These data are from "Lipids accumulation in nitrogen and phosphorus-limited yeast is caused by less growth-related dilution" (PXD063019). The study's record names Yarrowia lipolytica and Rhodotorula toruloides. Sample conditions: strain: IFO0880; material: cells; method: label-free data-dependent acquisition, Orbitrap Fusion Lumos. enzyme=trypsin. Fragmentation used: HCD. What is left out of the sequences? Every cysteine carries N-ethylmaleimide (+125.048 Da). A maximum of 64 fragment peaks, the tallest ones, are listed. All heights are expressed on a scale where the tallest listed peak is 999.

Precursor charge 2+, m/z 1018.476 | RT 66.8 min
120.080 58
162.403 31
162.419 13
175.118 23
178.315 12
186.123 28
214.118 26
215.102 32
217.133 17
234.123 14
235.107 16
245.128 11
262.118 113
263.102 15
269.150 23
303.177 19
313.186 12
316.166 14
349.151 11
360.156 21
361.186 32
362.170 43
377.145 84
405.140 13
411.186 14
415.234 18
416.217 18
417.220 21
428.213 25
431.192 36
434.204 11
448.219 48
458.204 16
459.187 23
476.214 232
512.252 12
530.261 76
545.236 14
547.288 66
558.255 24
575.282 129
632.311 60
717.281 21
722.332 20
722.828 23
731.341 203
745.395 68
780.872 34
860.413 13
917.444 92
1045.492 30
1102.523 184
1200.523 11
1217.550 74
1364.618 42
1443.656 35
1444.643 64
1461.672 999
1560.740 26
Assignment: VDFNVPFDGQGN[Deamidated]ITNNQR
Confidence: very high
Theoretical neutral mass: 2034.9395 Da; Backbone bonds with an ion: 14 of 17; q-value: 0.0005; Precursor neutral mass: 2034.937 Da
Annotated peaks: imm F at 120.080 | y1 at 175.118 | NV-28 internal at 186.123 | NV internal at 214.118 | b2 at 215.102 | PF-28 internal at 217.133 | FN-28 internal at 234.123 | DF-28 internal at 235.107 | PF internal at 245.128 | FN internal at 262.118 | DF internal at 263.102 | y2 at 303.177 | PFD internal at 360.156 | FNV internal at 361.186 | b3 at 362.170 | DFN internal at 377.145 | y3 at 417.220 | a4 at 448.219 | b4-18 at 458.204 | b4-17 at 459.187 | b4 at 476.214 | PFDGQ internal at 545.236 | a5 at 547.288 | b5-17 at 558.255 | b5 at 575.282 | y5 at 632.311 | y13-18^2+ at 722.332 | y13-17^2+ at 722.828 | y13^2+ at 731.341 | y6 at 745.395 | y14^2+ at 780.872 | y8 at 917.444 | y9 at 1045.492 | y10 at 1102.523 | y11-17 at 1200.523 | y11 at 1217.550 | y12 at 1364.618 | y13-18 at 1443.656 | y13-17 at 1444.643 | y13 at 1461.672 | y14 at 1560.740